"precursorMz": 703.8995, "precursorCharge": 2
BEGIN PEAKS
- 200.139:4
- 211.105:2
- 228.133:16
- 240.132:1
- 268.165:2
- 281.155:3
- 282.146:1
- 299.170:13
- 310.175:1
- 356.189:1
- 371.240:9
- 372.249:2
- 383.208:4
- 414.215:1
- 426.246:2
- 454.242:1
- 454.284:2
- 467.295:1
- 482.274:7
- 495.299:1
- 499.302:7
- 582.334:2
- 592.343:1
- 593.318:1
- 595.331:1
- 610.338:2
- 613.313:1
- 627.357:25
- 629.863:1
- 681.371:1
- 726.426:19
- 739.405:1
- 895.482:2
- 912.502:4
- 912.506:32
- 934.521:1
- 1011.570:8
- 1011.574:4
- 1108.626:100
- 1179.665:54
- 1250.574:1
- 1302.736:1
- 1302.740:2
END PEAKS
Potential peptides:
- NIAPVWVQQPVR, probability 0.99
Mods: none
Elemental formula: C65H103N19O16
Calculated monoisotopic mass: 1405.7830 Da
Mass error: +1.0 ppm
Intensity explained: 88%
Cleavages seen: 8 of 11
Taxon: Caulobacter vibrioides
Identified fragments: 371.240 (y_3 +PVR); 499.302 (y_4 +Q); 627.357 (y_5 +Q); 726.426 (y_6 +V); 912.506 (y_7 +W); 1011.574 (y_8 +V); 1108.626 (y_9 +P); 1179.665 (y_10 +A); 228.133 (b_2 +NI); 299.170 (b_3 +A); 681.371 (b_6 +PVW); 482.274 (y_4-NH3); 895.482 (y_7-NH3); 211.105 (b_2-NH3); 282.146 (b_3-NH3); 200.139 (a_2); 268.165 (internal-APV); 383.208 (internal-PVW); 414.215 (internal-WVQ); 454.242 (internal-APVW); 610.338 (internal-PVWVQ)

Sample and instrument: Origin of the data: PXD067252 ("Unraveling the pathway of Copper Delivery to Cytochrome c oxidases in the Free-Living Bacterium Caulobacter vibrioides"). Sample species: Caulobacter vibrioides NA1000. Experimental condition: strain: NA1000; material: whole cells. For digestion, trypsin was used. The measurements were made on timsTOF Pro.